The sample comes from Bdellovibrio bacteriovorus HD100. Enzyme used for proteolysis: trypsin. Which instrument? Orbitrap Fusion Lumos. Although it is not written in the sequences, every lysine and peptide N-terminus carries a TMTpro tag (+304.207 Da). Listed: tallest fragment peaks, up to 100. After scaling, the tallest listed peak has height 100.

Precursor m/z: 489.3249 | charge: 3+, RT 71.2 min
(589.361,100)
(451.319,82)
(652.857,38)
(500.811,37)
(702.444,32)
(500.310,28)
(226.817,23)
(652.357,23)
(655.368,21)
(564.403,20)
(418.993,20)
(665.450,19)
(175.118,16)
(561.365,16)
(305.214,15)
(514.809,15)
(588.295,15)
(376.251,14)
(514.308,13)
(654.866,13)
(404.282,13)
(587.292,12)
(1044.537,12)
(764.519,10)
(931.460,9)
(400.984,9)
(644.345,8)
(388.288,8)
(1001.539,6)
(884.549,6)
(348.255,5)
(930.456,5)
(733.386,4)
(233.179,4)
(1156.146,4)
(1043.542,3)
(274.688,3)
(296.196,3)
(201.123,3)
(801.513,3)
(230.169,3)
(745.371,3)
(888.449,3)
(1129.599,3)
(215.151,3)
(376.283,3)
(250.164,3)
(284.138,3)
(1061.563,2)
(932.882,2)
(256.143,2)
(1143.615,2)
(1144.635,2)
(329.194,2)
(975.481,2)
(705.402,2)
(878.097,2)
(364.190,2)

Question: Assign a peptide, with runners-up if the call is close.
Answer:
- ANVIVTLK (firm, 99%)

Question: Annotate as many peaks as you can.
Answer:
int VT 201.123
intact tag 305.214
a1 348.255
b1 376.251
y1 451.319
a3 561.365
y2 564.403
b3 589.361
y3 665.450
b4 702.444
y4 764.519
b5 801.513
b6-H2O 884.549